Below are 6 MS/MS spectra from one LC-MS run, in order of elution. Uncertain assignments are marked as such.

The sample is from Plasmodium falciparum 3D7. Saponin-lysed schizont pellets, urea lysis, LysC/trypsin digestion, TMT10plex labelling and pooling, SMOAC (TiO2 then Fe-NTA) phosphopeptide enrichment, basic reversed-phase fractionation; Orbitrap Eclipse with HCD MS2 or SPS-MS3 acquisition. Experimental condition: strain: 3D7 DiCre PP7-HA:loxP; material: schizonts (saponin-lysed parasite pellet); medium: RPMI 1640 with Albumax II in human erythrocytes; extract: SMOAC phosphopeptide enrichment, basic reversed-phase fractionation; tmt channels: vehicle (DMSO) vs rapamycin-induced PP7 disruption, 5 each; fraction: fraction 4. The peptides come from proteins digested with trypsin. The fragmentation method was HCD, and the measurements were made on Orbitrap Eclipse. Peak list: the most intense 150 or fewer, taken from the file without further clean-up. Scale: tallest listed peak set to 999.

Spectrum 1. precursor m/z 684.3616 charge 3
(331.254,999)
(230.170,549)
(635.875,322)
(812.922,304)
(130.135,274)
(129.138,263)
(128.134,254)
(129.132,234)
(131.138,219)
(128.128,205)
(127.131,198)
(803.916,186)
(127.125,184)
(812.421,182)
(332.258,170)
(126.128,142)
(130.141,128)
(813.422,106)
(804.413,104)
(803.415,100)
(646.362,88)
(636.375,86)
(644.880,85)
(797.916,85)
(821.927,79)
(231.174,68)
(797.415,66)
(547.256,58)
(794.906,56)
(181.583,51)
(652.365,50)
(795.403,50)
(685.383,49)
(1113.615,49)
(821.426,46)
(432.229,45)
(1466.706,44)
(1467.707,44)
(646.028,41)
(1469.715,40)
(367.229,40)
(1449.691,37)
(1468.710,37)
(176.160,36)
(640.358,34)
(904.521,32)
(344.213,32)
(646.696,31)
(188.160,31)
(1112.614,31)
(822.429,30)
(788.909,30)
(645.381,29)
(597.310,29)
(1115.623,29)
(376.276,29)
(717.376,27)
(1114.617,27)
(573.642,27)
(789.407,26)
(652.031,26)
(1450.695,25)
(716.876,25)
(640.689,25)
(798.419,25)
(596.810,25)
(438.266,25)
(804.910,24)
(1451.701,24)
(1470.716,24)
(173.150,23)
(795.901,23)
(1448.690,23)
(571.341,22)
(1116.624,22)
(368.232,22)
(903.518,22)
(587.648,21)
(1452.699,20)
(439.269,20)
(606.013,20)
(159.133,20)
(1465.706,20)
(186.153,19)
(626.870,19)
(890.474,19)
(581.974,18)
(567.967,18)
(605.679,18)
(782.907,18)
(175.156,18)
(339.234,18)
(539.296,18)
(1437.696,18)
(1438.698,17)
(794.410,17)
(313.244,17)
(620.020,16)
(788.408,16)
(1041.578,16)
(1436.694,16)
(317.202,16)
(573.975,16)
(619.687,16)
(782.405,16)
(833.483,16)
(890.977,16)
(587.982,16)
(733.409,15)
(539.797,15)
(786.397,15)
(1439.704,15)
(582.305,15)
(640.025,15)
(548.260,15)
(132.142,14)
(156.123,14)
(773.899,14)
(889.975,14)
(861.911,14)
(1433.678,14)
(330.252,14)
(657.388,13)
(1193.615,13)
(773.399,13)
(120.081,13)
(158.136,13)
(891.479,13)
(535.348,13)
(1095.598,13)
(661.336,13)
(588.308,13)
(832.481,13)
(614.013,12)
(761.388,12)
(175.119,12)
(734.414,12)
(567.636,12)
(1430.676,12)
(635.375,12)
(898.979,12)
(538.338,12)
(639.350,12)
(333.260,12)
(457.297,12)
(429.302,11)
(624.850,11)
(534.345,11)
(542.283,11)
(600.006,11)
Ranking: no confident match

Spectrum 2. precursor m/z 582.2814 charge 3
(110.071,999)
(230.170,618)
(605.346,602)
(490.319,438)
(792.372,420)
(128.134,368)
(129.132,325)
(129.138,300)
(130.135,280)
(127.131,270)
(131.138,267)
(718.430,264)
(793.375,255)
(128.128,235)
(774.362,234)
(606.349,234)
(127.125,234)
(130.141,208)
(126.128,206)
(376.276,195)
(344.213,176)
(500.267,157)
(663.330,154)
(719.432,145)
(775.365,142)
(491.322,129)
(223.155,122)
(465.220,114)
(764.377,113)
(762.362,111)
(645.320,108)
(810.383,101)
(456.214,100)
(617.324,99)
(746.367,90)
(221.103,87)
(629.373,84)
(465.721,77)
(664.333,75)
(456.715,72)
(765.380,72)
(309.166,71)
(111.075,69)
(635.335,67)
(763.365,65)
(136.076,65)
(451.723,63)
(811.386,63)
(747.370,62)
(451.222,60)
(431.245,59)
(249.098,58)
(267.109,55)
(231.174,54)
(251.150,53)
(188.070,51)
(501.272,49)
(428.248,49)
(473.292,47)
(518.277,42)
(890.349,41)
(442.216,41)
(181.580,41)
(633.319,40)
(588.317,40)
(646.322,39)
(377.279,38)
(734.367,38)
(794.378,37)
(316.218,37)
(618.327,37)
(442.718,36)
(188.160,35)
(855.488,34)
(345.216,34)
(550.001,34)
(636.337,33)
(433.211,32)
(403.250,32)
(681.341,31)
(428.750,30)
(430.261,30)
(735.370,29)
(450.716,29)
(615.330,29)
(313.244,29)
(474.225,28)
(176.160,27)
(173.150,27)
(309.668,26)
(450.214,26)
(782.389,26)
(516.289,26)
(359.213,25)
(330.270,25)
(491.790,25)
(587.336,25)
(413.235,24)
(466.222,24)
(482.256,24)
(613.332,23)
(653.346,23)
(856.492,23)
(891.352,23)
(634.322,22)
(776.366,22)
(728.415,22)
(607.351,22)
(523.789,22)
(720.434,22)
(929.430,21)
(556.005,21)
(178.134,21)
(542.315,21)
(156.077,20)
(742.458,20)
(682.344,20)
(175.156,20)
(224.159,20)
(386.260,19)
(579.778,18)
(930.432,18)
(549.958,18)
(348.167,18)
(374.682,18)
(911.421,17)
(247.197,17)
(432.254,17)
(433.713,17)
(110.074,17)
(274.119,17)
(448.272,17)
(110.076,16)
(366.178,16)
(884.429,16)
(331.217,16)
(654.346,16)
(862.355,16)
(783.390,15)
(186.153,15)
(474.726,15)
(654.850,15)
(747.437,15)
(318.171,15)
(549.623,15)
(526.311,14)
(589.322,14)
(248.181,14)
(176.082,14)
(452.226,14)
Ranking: {"[TMT6plex]-NSS[Phospho]YEHIDNK[TMT6plex]": "95%"}
Modifications: a TMT 6/10/11-plex tag on the N-terminus, phosphorylation on S3 and a TMT 6/10/11-plex tag on K10; Elemental formula: C66[13C]8H116N17[15N]2O27P; Monoisotopic mass: 1743.8235 Da; Intensity explained: 72%; Bonds covered: 7 of 9; From protein: Probable ATP-dependent helicase PF08_0048 (PF08_0048, C0H4W3)
Matched peaks: 110.071 immonium H; 111.075 immonium H isotope; 126.128 reporter; 127.125 reporter; 127.131 reporter; 128.128 reporter; 128.134 reporter; 129.132 reporter; 129.138 reporter; 130.135 reporter; 130.141 reporter; 131.138 reporter; 136.076 immonium Y; 223.155 internal HI-CO; 224.159 internal HI-CO isotope; 230.170 cleaved tag; 231.174 cleaved tag isotope; 249.098 internal EH-H2O; 251.150 internal HI; 267.109 internal EH; 316.218 a1; 344.213 b1; 345.216 b1 isotope; 366.178 internal HID; 376.276 y1; 377.279 y1 isotope; 403.250 a2; 413.235 b2-H2O; 428.248 y5^2; 428.750 y5^2 isotope; 431.245 b2; 465.220 b6-H3PO4^2; 465.721 b6-H3PO4^2 isotope; 466.222 b6-H3PO4^2 2nd isotope; 473.292 y2-NH3; 490.319 y2; 491.322 y2 isotope; 500.267 b3-H3PO4; 501.272 b3-H3PO4 isotope; 549.623 p-H3PO4^3; 549.958 p-H3PO4^3 isotope; 587.336 y3-H2O; 588.317 y3-NH3; 589.322 y3-NH3 isotope; 605.346 y3; 606.349 y3 isotope; 607.351 y3 2nd isotope; 663.330 b4-H3PO4; 664.333 b4-H3PO4 isotope; 718.430 y4; 719.432 y4 isotope; 720.434 y4 2nd isotope; 792.372 b5-H3PO4; 793.375 b5-H3PO4 isotope; 794.378 b5-H3PO4 2nd isotope; 855.488 y5; 856.492 y5 isotope; 862.355 a5; 890.349 b5; 891.352 b5 isotope; 929.430 b6-H3PO4; 930.432 b6-H3PO4 isotope

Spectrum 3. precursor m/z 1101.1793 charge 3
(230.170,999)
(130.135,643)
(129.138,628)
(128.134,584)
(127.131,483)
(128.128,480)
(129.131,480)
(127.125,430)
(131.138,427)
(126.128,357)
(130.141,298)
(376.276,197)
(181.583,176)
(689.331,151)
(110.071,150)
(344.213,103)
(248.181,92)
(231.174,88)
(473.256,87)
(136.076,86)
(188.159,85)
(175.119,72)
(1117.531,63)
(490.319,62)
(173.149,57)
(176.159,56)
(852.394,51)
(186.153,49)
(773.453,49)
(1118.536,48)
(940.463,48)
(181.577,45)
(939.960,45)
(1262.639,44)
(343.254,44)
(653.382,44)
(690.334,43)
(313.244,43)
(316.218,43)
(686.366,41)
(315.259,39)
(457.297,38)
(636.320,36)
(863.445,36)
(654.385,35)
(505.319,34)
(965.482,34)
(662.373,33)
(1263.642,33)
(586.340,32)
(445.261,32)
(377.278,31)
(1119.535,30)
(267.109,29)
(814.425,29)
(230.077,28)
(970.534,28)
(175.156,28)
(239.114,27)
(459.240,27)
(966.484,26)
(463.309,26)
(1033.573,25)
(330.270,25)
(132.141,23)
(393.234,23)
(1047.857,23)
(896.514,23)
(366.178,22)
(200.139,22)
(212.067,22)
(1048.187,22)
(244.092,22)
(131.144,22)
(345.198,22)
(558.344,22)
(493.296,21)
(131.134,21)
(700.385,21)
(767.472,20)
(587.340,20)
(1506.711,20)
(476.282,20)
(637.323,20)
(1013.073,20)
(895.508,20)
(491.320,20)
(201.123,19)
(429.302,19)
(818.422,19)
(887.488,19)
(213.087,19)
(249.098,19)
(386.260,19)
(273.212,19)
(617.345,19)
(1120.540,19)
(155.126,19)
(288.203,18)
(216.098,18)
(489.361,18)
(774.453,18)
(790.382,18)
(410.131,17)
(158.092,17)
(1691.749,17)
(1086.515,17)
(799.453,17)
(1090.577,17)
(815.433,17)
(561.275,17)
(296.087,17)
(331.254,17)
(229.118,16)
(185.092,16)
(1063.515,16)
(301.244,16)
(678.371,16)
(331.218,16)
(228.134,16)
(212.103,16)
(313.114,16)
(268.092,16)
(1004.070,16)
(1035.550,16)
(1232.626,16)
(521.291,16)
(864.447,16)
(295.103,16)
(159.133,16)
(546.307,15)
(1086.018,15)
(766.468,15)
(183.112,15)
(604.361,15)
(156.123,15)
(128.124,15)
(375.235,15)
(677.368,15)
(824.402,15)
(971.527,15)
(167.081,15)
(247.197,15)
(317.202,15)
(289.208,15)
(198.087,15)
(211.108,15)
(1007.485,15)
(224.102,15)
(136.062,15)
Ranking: {"[TMT6plex]-NEYINLNISEEC[Carbamidomethyl]S[Phospho]NNIDQTHNNK[TMT6plex]": "35%", "[TMT6plex]-NEYINLNIS[Phospho]EEC[Carbamidomethyl]SNNIDQTHNNK[TMT6plex]": "30%", "[TMT6plex]-NEYINLNISEEC[Carbamidomethyl]SNNIDQT[Phospho]HNNK[TMT6plex]": "5%"}
Matched peaks for the first candidate: 110.071 immonium H; 126.128 reporter; 127.125 reporter; 127.131 reporter; 128.124 reporter; 128.128 reporter; 128.134 reporter; 129.131 reporter; 129.138 reporter; 130.135 reporter; 130.141 reporter; 131.134 reporter; 131.138 reporter; 131.144 reporter; 132.141 reporter isotope; 136.076 immonium Y; 230.170 cleaved tag; 231.174 cleaved tag isotope; 316.218 a1; 344.213 b1; 376.276 y1; 377.278 y1 isotope; 445.261 a2; 473.256 b2; 490.319 y2; 491.320 y2 isotope; 604.361 y3; 636.320 b3; 637.323 b3 isotope; 863.445 b5; 864.447 b5 isotope; 970.534 y6; 1090.577 b7

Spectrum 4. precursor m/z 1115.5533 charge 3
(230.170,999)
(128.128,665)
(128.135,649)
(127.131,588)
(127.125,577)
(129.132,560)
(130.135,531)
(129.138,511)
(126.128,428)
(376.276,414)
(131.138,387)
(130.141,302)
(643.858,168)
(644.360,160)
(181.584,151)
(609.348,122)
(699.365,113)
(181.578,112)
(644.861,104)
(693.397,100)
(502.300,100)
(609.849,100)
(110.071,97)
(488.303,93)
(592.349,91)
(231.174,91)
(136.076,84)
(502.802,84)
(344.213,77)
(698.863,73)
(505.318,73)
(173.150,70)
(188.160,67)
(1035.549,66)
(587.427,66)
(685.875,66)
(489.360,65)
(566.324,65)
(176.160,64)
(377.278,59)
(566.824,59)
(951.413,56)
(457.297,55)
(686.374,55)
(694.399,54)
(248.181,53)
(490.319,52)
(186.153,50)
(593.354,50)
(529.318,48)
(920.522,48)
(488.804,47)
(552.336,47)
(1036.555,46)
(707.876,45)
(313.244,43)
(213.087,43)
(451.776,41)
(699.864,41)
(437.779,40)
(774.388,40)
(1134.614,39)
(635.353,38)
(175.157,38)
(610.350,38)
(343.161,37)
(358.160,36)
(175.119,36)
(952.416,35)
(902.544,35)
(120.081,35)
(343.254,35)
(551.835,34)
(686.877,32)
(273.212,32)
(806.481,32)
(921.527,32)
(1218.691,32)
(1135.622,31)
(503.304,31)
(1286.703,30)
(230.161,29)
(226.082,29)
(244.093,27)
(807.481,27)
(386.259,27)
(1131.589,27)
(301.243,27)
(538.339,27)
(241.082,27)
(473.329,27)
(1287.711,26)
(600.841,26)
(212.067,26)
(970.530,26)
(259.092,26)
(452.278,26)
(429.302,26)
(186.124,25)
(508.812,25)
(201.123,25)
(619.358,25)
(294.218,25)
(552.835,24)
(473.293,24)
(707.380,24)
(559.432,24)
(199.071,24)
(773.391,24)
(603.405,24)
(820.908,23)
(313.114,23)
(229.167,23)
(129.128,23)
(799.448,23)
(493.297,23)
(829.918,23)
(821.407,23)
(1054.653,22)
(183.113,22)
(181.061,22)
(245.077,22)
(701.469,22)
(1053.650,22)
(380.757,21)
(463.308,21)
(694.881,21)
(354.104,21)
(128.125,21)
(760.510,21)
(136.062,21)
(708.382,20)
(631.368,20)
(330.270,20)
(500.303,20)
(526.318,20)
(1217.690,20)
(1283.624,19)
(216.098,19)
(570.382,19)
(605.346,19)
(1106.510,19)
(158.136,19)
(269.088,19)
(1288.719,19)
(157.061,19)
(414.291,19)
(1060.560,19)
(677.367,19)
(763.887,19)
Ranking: {"[TMT6plex]-K[TMT6plex]NDISSLFDDNTYDM[Oxidation]EISYNEK[TMT6plex]": "35%"}
Matched peaks: 120.081 immonium F; 126.128 reporter; 127.125 reporter; 127.131 reporter; 128.125 reporter; 128.128 reporter; 128.135 reporter; 129.128 reporter; 129.132 reporter; 129.138 reporter; 130.135 reporter; 130.141 reporter; 131.138 reporter; 136.076 immonium Y; 230.170 cleaved tag; 231.174 cleaved tag isotope; 294.218 b1^2; 376.276 y1; 377.278 y1 isotope; 500.303 b5-NH3^2; 505.318 y2; 508.812 b5^2; 559.432 a1; 587.427 b1; 619.358 y3; 701.469 b2

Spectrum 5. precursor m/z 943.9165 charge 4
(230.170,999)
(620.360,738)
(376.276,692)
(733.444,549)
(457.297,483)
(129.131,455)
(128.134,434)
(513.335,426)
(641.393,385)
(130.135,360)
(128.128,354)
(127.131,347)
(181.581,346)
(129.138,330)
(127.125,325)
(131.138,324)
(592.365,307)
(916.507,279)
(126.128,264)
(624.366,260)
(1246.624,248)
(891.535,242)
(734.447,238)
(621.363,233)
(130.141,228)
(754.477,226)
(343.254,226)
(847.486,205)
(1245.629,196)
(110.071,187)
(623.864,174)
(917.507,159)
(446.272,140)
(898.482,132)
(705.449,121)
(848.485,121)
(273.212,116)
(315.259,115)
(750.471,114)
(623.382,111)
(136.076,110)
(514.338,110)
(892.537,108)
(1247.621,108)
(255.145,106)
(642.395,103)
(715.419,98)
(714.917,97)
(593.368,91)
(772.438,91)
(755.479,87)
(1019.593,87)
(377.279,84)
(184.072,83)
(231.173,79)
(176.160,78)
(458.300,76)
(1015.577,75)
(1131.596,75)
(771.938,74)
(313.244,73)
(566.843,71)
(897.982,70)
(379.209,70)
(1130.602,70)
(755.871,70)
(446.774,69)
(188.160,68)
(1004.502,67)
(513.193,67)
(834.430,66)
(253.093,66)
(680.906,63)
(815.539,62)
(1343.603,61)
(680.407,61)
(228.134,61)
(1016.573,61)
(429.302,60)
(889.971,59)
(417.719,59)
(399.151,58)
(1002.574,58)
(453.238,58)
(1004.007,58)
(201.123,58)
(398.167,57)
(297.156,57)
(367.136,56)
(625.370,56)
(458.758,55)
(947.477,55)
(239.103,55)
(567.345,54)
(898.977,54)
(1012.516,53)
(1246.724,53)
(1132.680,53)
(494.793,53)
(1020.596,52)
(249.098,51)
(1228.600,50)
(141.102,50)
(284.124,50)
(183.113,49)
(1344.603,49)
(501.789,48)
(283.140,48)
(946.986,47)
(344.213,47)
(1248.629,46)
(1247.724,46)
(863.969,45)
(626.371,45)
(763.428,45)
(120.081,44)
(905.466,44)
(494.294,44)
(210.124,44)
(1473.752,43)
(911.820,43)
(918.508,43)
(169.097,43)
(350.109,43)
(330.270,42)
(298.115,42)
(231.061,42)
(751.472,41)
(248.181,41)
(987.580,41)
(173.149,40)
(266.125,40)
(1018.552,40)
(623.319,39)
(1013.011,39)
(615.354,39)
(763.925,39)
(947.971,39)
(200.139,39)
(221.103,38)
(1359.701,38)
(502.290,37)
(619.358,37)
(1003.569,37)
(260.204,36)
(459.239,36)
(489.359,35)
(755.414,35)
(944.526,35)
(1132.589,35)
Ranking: unidentified

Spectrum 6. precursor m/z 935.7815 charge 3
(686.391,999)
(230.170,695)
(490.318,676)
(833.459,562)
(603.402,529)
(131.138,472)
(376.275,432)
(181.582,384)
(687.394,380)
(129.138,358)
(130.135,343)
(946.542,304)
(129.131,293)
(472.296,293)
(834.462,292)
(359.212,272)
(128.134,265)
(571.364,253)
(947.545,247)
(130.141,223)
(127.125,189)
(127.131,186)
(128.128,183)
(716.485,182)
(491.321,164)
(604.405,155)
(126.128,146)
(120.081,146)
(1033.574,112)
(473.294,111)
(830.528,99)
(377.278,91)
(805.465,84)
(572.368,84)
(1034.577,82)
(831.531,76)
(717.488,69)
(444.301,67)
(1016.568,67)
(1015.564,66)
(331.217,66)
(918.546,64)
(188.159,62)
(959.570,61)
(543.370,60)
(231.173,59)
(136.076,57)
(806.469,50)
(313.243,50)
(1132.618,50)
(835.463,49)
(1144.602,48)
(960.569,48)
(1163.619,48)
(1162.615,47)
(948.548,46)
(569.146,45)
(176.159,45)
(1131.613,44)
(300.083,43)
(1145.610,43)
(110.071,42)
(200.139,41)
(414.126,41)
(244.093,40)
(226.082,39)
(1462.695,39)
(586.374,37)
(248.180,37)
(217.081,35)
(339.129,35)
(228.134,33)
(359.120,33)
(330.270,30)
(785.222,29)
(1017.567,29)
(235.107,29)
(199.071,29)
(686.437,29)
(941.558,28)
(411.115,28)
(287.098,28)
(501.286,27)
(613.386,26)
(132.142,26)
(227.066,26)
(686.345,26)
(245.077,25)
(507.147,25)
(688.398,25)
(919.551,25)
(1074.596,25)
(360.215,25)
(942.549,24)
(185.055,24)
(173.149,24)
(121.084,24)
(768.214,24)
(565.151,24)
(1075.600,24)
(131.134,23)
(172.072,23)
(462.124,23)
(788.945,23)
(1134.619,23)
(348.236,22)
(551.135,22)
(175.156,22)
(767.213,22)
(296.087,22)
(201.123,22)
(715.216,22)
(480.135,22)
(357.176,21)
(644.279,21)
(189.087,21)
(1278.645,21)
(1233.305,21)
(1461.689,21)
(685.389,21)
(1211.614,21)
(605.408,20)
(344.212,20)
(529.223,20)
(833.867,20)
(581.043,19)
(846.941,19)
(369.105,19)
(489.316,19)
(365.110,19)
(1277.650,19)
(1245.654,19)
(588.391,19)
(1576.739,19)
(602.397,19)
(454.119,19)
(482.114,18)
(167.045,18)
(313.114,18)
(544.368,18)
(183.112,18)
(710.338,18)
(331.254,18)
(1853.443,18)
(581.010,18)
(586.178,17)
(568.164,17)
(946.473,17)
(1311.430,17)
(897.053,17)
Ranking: not identified